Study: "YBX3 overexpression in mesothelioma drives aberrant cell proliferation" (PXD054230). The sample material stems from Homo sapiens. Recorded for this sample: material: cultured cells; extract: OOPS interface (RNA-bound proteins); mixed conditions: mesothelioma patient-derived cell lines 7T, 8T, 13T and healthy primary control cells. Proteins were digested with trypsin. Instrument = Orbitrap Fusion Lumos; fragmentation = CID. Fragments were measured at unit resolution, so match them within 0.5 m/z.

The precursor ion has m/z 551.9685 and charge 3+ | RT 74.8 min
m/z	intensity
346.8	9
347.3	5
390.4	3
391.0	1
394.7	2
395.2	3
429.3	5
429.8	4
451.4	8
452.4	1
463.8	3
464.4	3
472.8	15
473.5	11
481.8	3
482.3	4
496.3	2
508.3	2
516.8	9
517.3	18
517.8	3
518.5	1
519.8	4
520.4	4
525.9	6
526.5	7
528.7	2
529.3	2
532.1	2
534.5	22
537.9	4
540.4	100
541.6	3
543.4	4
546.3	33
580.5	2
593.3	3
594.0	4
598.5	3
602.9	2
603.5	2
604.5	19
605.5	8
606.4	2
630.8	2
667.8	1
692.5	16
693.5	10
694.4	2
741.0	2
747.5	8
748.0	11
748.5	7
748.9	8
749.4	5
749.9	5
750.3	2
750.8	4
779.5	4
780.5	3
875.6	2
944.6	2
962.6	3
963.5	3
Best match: [TMTpro]-WLPSSSPVTGYR (90%)
Formula: C70[13C]7H117N17[15N]2O21
Calculated monoisotopic mass: 1652.8847 Da
Share of listed intensity explained: 28%
Cleavages seen: 4 of 11
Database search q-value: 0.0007
Protein match: Fibronectin (FN1, P02751)
Protein's organism: Homo sapiens
Annotated peaks: 346.8 (y6^2+); 390.4 (y7^2+); 395.2 (y3); 472.8 (b6-18^2+); 516.8 (y10-18^2+); 525.9 (y10^2+); 546.3 (prec-18^3+); 604.5 (b2); 605.5 (b2 isotope); 692.5 (y6); 779.5 (y7); 962.6 (b6)